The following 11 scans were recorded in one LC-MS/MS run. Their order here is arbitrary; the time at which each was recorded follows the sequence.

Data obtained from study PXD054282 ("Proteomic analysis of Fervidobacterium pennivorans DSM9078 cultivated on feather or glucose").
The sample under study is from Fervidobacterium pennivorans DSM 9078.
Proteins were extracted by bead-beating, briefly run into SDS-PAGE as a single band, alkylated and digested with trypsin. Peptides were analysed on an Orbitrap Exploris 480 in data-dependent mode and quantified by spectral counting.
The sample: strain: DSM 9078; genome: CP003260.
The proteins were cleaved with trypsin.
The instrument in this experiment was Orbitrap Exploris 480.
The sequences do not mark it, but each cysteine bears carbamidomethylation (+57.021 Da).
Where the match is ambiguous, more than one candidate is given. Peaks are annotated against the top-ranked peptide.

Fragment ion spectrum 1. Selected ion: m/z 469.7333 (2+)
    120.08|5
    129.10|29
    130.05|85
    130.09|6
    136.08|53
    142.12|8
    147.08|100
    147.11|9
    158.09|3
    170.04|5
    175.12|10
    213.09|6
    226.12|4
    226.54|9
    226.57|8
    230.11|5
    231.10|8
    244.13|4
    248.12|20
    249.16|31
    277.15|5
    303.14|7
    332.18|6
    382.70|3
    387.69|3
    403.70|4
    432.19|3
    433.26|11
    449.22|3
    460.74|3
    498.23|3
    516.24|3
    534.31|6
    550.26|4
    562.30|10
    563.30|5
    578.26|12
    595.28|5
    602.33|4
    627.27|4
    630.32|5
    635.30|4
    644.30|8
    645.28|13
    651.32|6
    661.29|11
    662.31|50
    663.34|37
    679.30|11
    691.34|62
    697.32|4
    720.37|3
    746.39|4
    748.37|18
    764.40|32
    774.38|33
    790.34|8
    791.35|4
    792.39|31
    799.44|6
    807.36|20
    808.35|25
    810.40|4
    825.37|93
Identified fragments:
m/z 147.08: y1 +Q
m/z 248.12: y2 +T
m/z 662.31: y5 +REE
m/z 825.37: y6 +Y
m/z 277.15: b2 +IY
m/z 433.26: b3 +R
m/z 562.30: b4 +E
m/z 691.34: b5 +E
m/z 792.39: b6 +T
m/z 130.05: y1-NH3
m/z 230.11: y2-H2O
m/z 231.10: y2-NH3
m/z 644.30: y5-H2O
m/z 645.28: y5-NH3
m/z 807.36: y6-H2O
m/z 808.35: y6-NH3
m/z 774.38: b6-H2O
m/z 387.69: b6-H2O²⁺
m/z 249.16: a2
m/z 764.40: a6
m/z 449.22: internal YRE
m/z 516.24: internal REET
m/z 578.26: internal YREE
m/z 136.08: imm Y
Ranking:
- IYREETQ, 99%
Recorded at 15.3 min

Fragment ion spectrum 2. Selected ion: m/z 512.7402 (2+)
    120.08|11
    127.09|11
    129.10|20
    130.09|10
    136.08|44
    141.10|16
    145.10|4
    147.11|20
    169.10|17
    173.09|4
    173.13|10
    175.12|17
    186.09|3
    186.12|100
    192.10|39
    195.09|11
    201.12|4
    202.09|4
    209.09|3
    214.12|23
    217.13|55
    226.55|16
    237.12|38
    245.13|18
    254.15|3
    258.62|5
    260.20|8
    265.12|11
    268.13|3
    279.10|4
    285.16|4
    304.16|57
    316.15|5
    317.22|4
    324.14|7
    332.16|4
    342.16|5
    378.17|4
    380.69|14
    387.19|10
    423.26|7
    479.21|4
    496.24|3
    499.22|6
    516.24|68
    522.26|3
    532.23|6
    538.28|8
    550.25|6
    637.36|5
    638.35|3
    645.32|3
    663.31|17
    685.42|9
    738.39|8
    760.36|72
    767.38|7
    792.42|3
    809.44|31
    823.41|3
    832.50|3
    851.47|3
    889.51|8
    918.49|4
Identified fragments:
m/z 175.12: y1 +R
m/z 304.16: y2 +E
m/z 516.24: y4 +PD
m/z 258.62: y4²⁺
m/z 663.31: y5 +F
m/z 332.16: y5²⁺
m/z 760.36: y6 +P
m/z 380.69: y6²⁺
m/z 265.12: b2 +YT
m/z 499.22: y4-NH3
m/z 237.12: a2
m/z 120.08: imm F
m/z 136.08: imm Y
Ranking:
- YTPFPDER, 95%
Recorded at 40.6 min

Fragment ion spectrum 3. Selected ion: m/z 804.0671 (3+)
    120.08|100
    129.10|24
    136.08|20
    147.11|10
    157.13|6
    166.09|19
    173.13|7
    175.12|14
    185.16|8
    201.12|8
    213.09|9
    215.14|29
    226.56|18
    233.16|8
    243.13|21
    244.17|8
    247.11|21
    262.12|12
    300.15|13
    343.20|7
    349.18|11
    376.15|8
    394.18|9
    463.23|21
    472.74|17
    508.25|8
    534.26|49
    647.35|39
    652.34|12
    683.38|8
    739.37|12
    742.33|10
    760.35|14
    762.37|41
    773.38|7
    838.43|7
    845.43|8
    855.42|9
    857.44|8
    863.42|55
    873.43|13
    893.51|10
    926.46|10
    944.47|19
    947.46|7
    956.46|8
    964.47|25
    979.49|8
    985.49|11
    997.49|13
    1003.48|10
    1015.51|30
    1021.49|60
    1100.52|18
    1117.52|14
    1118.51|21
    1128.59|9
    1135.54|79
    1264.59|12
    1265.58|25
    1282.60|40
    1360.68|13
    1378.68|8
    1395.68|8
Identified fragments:
m/z 175.12: y1 +R
m/z 349.18: y3 +SS
m/z 463.23: y4 +N
m/z 534.26: y5 +A
m/z 647.35: y6 +I
m/z 762.37: y7 +D
m/z 863.42: y8 +T
m/z 964.47: y9 +T
m/z 1021.49: y10 +G
m/z 1282.60: y12 +FN
m/z 1395.68: y13 +L
m/z 243.13: b2 +LE
m/z 300.15: b3 +G
m/z 760.35: b9
m/z 873.43: b10 +I
m/z 944.47: b11 +A
m/z 1015.51: b12 +A
m/z 1128.59: b13 +L
m/z 1003.48: y10-H2O
m/z 1117.52: y11-H2O
m/z 1118.51: y11-NH3
m/z 1264.59: y12-H2O
m/z 1265.58: y12-NH3
m/z 845.43: y17-H2O²⁺
m/z 742.33: b9-H2O
m/z 855.42: b10-H2O
m/z 926.46: b11-H2O
m/z 997.49: b12-H2O
m/z 215.14: a2
m/z 262.12: internal FN
m/z 120.08: imm F
Ranking:
- LEGAGSSTGIAALFNGTTDIANSSR, 99%
Recorded at 88.3 min

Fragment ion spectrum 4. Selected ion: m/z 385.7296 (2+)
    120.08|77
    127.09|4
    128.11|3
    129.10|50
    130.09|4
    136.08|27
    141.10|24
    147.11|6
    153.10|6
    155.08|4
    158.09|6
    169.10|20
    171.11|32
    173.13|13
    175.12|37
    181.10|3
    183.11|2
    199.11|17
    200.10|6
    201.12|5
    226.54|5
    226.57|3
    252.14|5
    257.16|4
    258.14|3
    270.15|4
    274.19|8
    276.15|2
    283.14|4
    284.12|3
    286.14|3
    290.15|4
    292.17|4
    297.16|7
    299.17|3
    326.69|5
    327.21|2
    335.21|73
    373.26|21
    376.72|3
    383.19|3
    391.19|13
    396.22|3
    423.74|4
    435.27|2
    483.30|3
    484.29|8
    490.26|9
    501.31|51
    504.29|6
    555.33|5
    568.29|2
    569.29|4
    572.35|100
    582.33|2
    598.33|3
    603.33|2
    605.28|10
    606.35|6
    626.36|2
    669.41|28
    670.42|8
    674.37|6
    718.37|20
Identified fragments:
m/z 175.12: y1 +R
m/z 274.19: y2 +V
m/z 373.26: y3 +V
m/z 501.31: y4 +Q
m/z 572.35: y5 +A
m/z 669.41: y6 +P
m/z 335.21: y6²⁺
m/z 199.11: b2 +TP
m/z 270.15: b3 +A
m/z 158.09: y1-NH3
m/z 257.16: y2-NH3
m/z 483.30: y4-H2O
m/z 484.29: y4-NH3
m/z 555.33: y5-NH3
m/z 326.69: y6-NH3²⁺
m/z 181.10: b2-H2O
m/z 252.14: b3-H2O
m/z 171.11: a2
m/z 376.72: p-H2O²⁺
m/z 141.10: internal PA-CO
m/z 169.10: internal PA
m/z 200.10: internal AQ
m/z 297.16: internal PAQ
m/z 299.17: internal AQV
m/z 327.21: internal QVV
m/z 396.22: internal PAQV
Ranking:
- TPAQVVR, 99%
Recorded at 42.5 min

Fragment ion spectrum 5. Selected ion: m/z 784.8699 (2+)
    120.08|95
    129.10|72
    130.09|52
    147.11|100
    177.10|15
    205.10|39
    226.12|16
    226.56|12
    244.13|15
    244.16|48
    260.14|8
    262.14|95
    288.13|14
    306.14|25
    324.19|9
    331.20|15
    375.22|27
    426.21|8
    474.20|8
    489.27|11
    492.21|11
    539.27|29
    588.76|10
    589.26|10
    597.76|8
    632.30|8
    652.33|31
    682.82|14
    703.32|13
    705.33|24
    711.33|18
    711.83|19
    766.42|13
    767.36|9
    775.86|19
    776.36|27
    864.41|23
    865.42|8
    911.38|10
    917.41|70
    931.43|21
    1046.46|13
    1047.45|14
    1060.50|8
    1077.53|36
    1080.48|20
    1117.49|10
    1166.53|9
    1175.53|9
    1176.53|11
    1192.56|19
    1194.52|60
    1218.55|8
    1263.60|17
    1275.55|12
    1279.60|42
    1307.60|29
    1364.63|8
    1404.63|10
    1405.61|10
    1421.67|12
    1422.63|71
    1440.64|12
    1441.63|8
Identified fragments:
m/z 147.11: y1 +K
m/z 262.14: y2 +D
m/z 375.22: y3 +L
m/z 489.27: y4 +N
m/z 652.33: y5 +Y
m/z 767.36: y6 +D
m/z 864.41: y7 +P
m/z 1077.53: y9 +GR
m/z 539.27: y9²⁺
m/z 1192.56: y10 +D
m/z 1263.60: y11 +A
m/z 632.30: y11²⁺
m/z 1364.63: y12 +T
m/z 682.82: y12²⁺
m/z 1421.67: y13 +G
m/z 711.33: y13²⁺
m/z 205.10: b2 +FG
m/z 306.14: b3 +T
m/z 492.21: b5 +AD
m/z 705.33: b7 +GR
m/z 917.41: b9 +PD
m/z 1080.48: b10 +Y
m/z 1194.52: b11 +N
m/z 597.76: b11²⁺
m/z 1307.60: b12 +L
m/z 1422.63: b13 +D
m/z 129.10: y1-H2O
m/z 130.09: y1-NH3
m/z 244.13: y2-H2O
m/z 1060.50: y9-NH3
m/z 1175.53: y10-NH3
m/z 288.13: b3-H2O
m/z 474.20: b5-H2O
m/z 588.76: b11-H2O²⁺
m/z 1404.63: b13-H2O
m/z 1405.61: b13-NH3
m/z 177.10: a2
m/z 1166.53: a11
m/z 1279.60: a12
m/z 775.86: p-H2O²⁺
m/z 776.36: p-NH3²⁺
m/z 426.21: internal DGRP
m/z 120.08: imm F
m/z 589.26: b11-H2O²⁺+i
m/z 711.83: y13²⁺+i
Ranking:
- FGTADGRPDYNLDK, 99%
Recorded at 39.4 min

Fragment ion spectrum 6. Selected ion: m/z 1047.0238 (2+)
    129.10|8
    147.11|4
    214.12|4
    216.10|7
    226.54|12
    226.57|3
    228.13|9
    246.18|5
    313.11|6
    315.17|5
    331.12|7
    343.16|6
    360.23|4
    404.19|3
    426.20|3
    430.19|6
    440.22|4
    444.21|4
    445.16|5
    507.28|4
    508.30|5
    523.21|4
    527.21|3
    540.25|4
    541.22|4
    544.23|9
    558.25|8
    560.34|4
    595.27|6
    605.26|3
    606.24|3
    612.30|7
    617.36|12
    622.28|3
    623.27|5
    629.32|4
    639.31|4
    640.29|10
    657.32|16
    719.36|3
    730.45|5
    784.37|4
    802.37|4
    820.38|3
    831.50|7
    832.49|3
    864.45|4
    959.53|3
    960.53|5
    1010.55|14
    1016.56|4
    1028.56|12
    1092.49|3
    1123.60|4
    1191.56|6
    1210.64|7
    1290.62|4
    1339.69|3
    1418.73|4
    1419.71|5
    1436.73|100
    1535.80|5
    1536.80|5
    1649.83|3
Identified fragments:
m/z 147.11: y1 +K
m/z 246.18: y2 +V
m/z 560.34: y5 +SQV
m/z 617.36: y6 +G
m/z 730.45: y7 +L
m/z 831.50: y8 +T
m/z 960.53: y9 +E
m/z 1123.60: y10 +Y
m/z 1210.64: y11 +S
m/z 1436.73: y13 +PE
m/z 1535.80: y14 +V
m/z 1649.83: y15 +N
m/z 228.13: b2 +LN
m/z 343.16: b3 +D
m/z 444.21: b4 +T
m/z 558.25: b5 +N
m/z 657.32: b6 +V
m/z 129.10: y1-H2O
m/z 1419.71: y13-NH3
m/z 426.20: b4-H2O
m/z 541.22: b5-NH3
m/z 639.31: b6-H2O
m/z 640.29: b6-NH3
m/z 315.17: a3
m/z 629.32: a6
m/z 214.12: internal NV
m/z 216.10: internal TN
m/z 313.11: internal NDT-H2O
m/z 331.12: internal NDT
m/z 430.19: internal DTNV
m/z 445.16: internal NDTN
m/z 606.24: internal PESYE
m/z 1536.80: y14+i
Ranking:
- LNDTNVPESYETLGSQVVK, 99%
Recorded at 67.0 min

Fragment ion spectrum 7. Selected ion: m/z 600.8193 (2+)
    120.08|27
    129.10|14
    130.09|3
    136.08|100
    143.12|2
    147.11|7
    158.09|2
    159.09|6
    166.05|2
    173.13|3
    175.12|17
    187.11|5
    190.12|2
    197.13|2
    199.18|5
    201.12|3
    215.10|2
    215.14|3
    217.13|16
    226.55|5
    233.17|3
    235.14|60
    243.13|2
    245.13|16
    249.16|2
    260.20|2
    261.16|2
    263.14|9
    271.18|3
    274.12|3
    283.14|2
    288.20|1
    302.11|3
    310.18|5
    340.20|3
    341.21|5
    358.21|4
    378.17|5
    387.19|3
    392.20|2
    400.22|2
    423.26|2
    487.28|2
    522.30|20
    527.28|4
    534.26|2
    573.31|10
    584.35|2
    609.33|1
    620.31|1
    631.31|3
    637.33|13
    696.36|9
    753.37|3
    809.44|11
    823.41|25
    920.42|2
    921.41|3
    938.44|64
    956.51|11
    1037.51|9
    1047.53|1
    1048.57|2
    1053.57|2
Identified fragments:
m/z 147.11: y1 +K
m/z 310.18: y2 +Y
m/z 423.26: y3 +I
m/z 609.33: y5 +AN[Deamidated]
m/z 696.36: y6 +S
m/z 809.44: y7 +L
m/z 956.51: y8 +F
m/z 1053.57: y9 +P
m/z 527.28: y9²⁺
m/z 245.13: b2 +FP
m/z 392.20: b3 +F
m/z 129.10: y1-H2O
m/z 130.09: y1-NH3
m/z 487.28: b4-H2O
m/z 1037.51: b9-NH3
m/z 217.13: a2
m/z 173.13: internal LS-CO
m/z 201.12: internal LS
m/z 233.17: internal FL-CO
m/z 261.16: internal FL
m/z 358.21: internal PFL
m/z 387.19: internal LSAN[Deamidated]
m/z 631.31: internal PFLSAN[Deamidated]
m/z 120.08: imm F
m/z 136.08: imm Y
Ranking:
- FPFLSAN[Deamidated]IYK, 95%
Recorded at 85.0 min

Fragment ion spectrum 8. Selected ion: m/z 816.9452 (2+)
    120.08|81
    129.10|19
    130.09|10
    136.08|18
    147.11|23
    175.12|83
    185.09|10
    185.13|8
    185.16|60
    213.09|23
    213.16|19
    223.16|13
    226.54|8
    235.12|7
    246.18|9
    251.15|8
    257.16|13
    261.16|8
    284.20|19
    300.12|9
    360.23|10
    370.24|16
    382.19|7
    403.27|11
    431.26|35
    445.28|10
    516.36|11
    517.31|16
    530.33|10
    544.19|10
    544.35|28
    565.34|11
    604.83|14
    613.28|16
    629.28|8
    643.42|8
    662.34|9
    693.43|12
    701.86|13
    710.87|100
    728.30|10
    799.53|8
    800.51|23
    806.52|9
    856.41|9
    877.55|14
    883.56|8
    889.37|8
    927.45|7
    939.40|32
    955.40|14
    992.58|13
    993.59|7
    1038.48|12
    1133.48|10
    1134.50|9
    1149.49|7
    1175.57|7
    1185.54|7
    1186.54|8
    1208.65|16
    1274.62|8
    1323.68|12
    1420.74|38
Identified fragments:
m/z 147.11: y1 +K
m/z 246.18: y2 +V
m/z 565.34: y5 +AFT
m/z 693.43: y6 +K
m/z 806.52: y7 +L
m/z 877.55: y8 +A
m/z 992.58: y9 +D
m/z 1208.65: y11 +SE
m/z 604.83: y11²⁺
m/z 1323.68: y12 +D
m/z 662.34: y12²⁺
m/z 1420.74: y13 +P
m/z 710.87: y13²⁺
m/z 213.16: b2 +VI
m/z 129.10: y1-H2O
m/z 130.09: y1-NH3
m/z 701.86: y13-H2O²⁺
m/z 185.16: a2
m/z 185.09: internal PD-CO
m/z 213.09: internal PD
m/z 300.12: internal PDS
m/z 544.19: internal PDSED
m/z 120.08: imm F
Ranking:
- VIPDSEDALKAFTVK, 99%
Recorded at 81.4 min

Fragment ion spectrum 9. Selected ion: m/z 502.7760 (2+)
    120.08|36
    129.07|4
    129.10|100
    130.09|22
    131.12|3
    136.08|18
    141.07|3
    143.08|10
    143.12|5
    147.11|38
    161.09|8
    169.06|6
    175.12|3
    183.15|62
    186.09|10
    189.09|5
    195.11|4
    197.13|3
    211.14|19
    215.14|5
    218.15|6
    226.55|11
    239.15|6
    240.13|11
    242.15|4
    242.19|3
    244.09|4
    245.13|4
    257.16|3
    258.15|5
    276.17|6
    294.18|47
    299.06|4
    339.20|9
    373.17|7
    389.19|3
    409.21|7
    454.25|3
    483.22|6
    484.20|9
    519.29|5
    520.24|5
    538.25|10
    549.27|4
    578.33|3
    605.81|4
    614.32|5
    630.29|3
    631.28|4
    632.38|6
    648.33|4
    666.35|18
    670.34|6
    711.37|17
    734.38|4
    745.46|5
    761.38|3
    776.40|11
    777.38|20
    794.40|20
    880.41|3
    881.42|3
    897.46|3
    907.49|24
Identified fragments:
m/z 147.11: y1 +K
m/z 294.18: y2 +F
m/z 409.21: y3 +D
m/z 538.25: y4 +E
m/z 666.35: y5 +K
m/z 794.40: y6 +Q
m/z 907.49: y7 +L
m/z 454.25: y7²⁺
m/z 211.14: b2 +PL
m/z 339.20: b3 +Q
m/z 711.37: b6 +KED
m/z 129.10: y1-H2O
m/z 130.09: y1-NH3
m/z 276.17: y2-H2O
m/z 520.24: y4-H2O
m/z 776.40: y6-H2O
m/z 777.38: y6-NH3
m/z 389.19: y6-NH3²⁺
m/z 578.33: b5-H2O
m/z 183.15: a2
m/z 240.13: internal KE-H2O
m/z 242.15: internal LQ
m/z 257.16: internal QK
m/z 258.15: internal KE
m/z 373.17: internal KED
m/z 120.08: imm F
Ranking:
- PLQKEDFK, 99%
Recorded at 64.8 min

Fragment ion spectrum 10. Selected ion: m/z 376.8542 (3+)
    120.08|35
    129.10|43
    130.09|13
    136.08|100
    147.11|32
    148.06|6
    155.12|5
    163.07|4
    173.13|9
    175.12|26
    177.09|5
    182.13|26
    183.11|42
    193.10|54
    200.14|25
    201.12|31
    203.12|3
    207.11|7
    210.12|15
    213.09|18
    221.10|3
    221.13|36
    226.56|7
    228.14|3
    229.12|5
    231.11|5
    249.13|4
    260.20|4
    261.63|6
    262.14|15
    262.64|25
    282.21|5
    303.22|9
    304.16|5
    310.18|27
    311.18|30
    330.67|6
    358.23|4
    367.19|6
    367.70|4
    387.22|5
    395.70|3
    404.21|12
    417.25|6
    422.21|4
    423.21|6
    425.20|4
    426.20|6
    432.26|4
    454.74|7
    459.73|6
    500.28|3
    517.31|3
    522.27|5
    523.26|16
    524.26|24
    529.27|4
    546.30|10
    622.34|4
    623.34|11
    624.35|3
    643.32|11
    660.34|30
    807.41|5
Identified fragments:
m/z 175.12: y1 +R
m/z 303.22: y2 +K
m/z 432.26: y3 +E
m/z 546.30: y4 +N
m/z 660.34: y5 +N
m/z 330.67: y5²⁺
m/z 807.41: y6 +F
m/z 404.21: y6²⁺
m/z 454.74: y7²⁺ +T
m/z 221.10: b2 +GY
m/z 529.27: y4-NH3
m/z 643.32: y5-NH3
m/z 395.70: y6-NH3²⁺
m/z 193.10: a2
m/z 120.08: imm F
m/z 136.08: imm Y
Ranking:
- GYTFNNEKR, 99%
Recorded at 18.8 min

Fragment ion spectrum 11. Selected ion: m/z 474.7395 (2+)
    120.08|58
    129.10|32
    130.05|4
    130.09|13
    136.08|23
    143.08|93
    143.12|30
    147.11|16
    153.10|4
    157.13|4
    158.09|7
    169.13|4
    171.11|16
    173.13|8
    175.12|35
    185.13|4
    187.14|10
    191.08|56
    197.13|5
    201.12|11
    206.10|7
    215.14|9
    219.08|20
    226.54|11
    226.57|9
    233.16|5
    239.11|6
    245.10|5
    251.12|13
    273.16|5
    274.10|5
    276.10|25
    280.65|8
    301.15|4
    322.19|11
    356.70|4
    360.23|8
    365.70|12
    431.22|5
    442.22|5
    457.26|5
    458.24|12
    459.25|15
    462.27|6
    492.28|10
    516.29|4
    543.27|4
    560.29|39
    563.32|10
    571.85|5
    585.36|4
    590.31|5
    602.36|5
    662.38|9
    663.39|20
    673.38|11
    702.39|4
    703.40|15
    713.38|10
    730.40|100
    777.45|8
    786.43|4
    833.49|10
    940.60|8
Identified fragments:
m/z 175.12: y1 +R
m/z 322.19: y2 +F
m/z 459.25: y3 +H
m/z 560.29: y4 +T
m/z 280.65: y4²⁺
m/z 673.38: y5 +L
m/z 730.40: y6 +G
m/z 365.70: y6²⁺
m/z 431.22: y7²⁺ +M
m/z 219.08: b2 +SM
m/z 276.10: b3 +G
m/z 158.09: y1-NH3
m/z 543.27: y4-NH3
m/z 713.38: y6-NH3
m/z 356.70: y6-H2O²⁺
m/z 191.08: a2
m/z 143.12: internal GL-CO
m/z 171.11: internal GL
m/z 187.14: internal LT-CO
m/z 197.13: internal LT-H2O
m/z 215.14: internal LT
m/z 239.11: internal TH
m/z 120.08: imm F
Ranking:
- SMGLTHFR, 99%
Recorded at 60.5 min